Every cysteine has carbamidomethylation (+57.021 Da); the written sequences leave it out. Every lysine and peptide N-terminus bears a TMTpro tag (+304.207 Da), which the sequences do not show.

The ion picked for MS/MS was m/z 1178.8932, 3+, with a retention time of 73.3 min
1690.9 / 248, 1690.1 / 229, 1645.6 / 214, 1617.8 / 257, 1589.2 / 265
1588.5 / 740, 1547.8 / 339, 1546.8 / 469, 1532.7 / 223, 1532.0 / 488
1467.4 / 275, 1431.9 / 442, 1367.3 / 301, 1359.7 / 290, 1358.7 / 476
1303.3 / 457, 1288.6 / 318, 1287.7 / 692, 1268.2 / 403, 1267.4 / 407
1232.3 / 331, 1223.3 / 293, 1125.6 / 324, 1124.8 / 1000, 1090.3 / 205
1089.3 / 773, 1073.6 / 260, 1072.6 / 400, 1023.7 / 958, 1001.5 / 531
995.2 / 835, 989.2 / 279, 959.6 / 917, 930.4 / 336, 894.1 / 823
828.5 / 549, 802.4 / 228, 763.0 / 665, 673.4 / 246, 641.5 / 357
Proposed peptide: KQDDADQDMMMAGMASQAAQEAEINAR (high, 99%)
Modified residues: only the fixed ones
Elemental formula: C130[13C]14H238N38[15N]4O52S4
Calculated monoisotopic mass: 3533.6504 Da
Error: +2.1 ppm
Explained intensity: 88%
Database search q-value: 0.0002
Protein's organism: Homo sapiens
Measured neutral mass: 3533.658 Da
Fragment annotation:
1124.8  b15++
1023.7  b13++
959.6  b11++
995.2  b12++
894.1  b10++
1089.3  b14++
1588.5  b24++
1287.7  y12
763.0  b8++
828.5  b9++
1001.5  y9
1532.0  b23++
1358.7  y13
1546.8  y15
1303.3  b19++
1431.9  b21++
1267.4  b18++
1072.6  y10
641.5  b6++
1547.8  y15 M+1
930.4  y8
1232.3  b17++
1288.6  y12 M+1
1367.3  b20++
1223.3  b17-H2O++
1359.7  y13 M+1
1467.4  b22++
1073.6  y10 M+1
1617.8  y16
673.4  y6
802.4  y7
1645.6  b25++

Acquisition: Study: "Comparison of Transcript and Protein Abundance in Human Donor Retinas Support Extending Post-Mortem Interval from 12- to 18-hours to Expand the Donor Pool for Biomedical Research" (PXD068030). Source species: Homo sapiens. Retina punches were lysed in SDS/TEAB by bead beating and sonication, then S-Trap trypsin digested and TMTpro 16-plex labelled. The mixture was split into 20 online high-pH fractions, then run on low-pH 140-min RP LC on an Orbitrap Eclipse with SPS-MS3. Experimental condition: material: retina (macular punch inferior to fovea); mixed in multiplex: post-mortem interval 12 h and 18 h, 7 donors; fraction: high pH fraction 21% acetonitrile. Digestion enzyme: trypsin. Tandem mass spectra were obtained on Orbitrap Eclipse by means of CID fragmentation. The fragment scans are low resolution (about ±0.5 m/z).